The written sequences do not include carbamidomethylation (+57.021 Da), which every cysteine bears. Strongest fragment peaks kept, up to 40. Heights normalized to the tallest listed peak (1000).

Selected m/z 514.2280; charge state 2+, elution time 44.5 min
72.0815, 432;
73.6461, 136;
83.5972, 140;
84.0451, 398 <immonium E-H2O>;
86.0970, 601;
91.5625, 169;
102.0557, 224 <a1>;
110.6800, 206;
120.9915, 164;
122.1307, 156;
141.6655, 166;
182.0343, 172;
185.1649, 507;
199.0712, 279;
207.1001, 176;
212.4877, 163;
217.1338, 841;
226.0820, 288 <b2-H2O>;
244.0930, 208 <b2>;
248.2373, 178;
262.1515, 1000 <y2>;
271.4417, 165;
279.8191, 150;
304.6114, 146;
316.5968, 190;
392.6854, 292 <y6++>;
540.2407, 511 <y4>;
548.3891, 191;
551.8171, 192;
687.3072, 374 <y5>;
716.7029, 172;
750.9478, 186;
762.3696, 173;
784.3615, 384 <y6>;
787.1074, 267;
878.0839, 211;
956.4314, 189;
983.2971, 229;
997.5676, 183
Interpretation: ENPFYDSR, probability 0.98
Formula: C45H62N12O16 | Bond coverage: 4 of 7 | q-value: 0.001 | Protein: Clathrin heavy chain (cltca, A0A8P4G7Q3) | Location: 896-903

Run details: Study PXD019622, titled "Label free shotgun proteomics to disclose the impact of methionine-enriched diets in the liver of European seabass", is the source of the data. The specimen is from Dicentrarchus labrax. Experimental condition: material: liver; time: 85 days of feeding. Digestion was done with trypsin. Acquisition was done on Q Exactive.